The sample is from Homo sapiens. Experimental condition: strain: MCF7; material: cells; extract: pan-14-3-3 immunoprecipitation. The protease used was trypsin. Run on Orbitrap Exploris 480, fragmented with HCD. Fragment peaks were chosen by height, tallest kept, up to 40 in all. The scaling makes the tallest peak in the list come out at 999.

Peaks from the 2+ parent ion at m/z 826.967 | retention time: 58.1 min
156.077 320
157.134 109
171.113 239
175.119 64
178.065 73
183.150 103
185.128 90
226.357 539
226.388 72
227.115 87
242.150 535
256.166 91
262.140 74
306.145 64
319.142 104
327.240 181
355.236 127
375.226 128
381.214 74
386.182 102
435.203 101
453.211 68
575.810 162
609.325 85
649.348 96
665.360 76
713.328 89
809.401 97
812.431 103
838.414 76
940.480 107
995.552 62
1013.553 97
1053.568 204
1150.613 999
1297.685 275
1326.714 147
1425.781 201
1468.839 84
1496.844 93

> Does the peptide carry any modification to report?
No, none to report.

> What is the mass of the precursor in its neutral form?
1651.919 Da. Working: subtract the proton mass 1.00728 from the m/z, then multiply by 2.

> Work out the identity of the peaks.
381.214 -> y3 +SFK, 665.360 -> y6 +GNI, 812.431 -> y7 +F, 940.480 -> y8 +Q, 1053.568 -> y9 +L, 1326.714 -> y12 +SSV, 1425.781 -> y13 +V, 327.240 -> b3 +KVV

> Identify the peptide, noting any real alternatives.
KVVSSVLQFGNISFK (prob. 90%)